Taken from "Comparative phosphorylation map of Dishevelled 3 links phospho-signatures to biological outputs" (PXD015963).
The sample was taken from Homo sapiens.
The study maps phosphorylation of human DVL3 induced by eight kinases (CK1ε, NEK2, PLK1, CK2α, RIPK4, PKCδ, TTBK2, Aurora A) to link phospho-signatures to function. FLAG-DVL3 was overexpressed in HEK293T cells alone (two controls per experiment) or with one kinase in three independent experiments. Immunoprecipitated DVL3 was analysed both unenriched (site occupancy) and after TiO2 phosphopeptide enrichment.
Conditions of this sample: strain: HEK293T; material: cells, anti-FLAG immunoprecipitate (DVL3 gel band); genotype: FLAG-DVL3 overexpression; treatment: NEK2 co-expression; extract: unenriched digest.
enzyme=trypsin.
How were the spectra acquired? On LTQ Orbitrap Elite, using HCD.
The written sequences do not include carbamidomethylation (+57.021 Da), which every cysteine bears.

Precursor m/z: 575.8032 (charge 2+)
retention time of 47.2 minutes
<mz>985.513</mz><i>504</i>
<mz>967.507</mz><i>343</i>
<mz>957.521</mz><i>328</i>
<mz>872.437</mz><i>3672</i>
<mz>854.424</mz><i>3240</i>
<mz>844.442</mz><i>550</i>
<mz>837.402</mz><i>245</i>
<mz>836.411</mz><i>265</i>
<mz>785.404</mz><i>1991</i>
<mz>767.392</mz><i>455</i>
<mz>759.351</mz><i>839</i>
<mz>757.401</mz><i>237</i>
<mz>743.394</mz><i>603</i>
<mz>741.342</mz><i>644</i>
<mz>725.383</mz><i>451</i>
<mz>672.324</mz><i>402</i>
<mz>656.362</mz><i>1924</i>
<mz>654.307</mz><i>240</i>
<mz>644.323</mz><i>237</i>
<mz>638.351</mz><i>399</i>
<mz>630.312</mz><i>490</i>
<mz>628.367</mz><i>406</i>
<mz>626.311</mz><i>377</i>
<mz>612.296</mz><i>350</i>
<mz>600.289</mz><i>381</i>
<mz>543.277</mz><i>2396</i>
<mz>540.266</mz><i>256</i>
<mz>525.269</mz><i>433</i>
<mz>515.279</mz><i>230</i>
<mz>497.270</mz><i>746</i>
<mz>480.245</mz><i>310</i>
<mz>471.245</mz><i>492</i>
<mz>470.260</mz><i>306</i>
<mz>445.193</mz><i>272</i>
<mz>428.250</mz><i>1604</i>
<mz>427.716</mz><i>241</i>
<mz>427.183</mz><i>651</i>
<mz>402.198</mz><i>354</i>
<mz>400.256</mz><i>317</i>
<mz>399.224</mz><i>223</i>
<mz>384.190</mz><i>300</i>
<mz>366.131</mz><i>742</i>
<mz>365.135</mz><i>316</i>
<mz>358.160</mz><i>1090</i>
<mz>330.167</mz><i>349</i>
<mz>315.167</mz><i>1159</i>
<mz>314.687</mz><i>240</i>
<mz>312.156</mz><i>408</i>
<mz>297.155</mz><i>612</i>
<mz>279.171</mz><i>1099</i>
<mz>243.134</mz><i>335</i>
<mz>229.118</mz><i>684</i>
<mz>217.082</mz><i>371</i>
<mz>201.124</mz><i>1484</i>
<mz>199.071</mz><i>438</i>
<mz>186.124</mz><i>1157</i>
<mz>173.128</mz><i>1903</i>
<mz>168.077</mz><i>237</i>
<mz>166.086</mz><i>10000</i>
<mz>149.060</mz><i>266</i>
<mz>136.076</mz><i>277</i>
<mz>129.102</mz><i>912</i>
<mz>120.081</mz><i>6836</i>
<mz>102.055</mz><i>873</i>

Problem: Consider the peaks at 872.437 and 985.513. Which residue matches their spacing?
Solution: Here the gap is 113.076, a match for leucine or isoleucine (L/I) with its residue mass of 113.084.

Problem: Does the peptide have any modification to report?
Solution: No, nothing to report.

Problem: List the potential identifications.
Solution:
1) GKEIDLESIF (99%)

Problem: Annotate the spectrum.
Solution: 102.055 [Imm-E] | 120.081 [Imm-F] | 166.086 [y1] | 173.128 [int(SI-CO)] | 186.124 [b2] | 199.071 [int(ES-H2O)] | 201.124 [int(SI)] | 217.082 [int(ES)] | 229.118 [int(ID)] | 243.134 [int(EI)] | 279.171 [y2] | 297.155 [b3-H2O] | 312.156 [int(LES-H2O)] | 315.167 [b3] | 330.167 [int(LES)] | 358.160 [int(EID)] | 400.256 [a4] | 427.716 [b8-H2O 2+] | 428.250 [b4] | 445.193 [int(DLES)] | 471.245 [int(EIDL)] | 515.279 [a5] | 525.269 [b5-H2O] | 543.277 [b5] | 628.367 [a6] | 638.351 [b6-H2O] | 656.362 [b6] | 767.392 [b7-H2O] | 785.404 [b7] | 844.442 [a8] | 854.424 [b8-H2O] | 872.437 [b8] | 957.521 [a9] | 967.507 [b9-H2O] | 985.513 [b9]

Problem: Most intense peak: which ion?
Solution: The m/z 166.086 peak is y1, meaning the last residue (F), charge 1+.

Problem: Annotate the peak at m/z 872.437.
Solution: Identity of m/z 872.437: b8 - the first 8 residues (GKEIDLES), charge 1+.

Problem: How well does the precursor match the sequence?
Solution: Calculated m/z 575.8032 implies an error of +0.1 ppm.